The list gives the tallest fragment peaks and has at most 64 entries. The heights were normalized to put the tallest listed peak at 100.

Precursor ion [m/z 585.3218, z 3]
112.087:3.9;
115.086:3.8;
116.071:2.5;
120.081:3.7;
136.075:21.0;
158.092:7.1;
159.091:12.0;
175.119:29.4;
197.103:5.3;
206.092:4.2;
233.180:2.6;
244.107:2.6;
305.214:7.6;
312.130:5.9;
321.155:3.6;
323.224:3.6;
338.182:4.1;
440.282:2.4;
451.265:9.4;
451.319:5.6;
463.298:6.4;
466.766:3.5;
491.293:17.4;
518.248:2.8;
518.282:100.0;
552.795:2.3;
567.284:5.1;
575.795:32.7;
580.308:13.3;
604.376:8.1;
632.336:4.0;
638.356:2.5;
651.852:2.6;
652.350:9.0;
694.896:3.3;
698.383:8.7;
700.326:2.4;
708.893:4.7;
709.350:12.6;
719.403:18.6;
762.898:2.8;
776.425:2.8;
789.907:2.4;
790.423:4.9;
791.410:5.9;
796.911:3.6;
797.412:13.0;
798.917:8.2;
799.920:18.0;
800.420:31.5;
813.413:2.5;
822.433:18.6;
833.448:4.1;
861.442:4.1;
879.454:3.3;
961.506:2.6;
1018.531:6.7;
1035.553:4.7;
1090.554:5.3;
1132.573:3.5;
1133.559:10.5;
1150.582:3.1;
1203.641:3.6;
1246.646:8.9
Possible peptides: {"(tmtpro)-WIDGRLEELYR": 0.99}
Modifications: a TMTpro tag on the N-terminus
Formula: C74[13C]7H125N19[15N]2O22
Monoisotopic mass: 1752.9484 Da
Cleavages seen: 10 of 10
Neutral mass: 1752.944 Da
Interpreted peaks: 112.087 (imm R-NH3); 136.075 (imm Y); 158.092 (y1-NH3); 159.091 (imm W); 175.119 (y1); 305.214 (whole tag); 321.155 (y2-NH3); 338.182 (y2); 451.265 (y3); 463.298 (a1); 466.766 (b5(2+)); 491.293 (b1); 518.282 (y8(2+)); 567.284 (y9-NH3(2+)); 575.795 (y9(2+)); 580.308 (y4); 604.376 (b2); 632.336 (y10(2+)); 652.350 (b8(2+)); 708.893 (b9(2+)); 709.350 (y5); 719.403 (b3); 776.425 (b4); 790.423 (b10(2+)); 822.433 (y6); 961.506 (y7-NH3); 1018.531 (y8-NH3); 1035.553 (y8); 1132.573 (y9-H2O); 1133.559 (y9-NH3); 1150.582 (y9); 1246.646 (y10-NH3)

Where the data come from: The sample derives from Homo sapiens. The protease used was trypsin. Data were collected with HCD fragmentation on Orbitrap Exploris 480.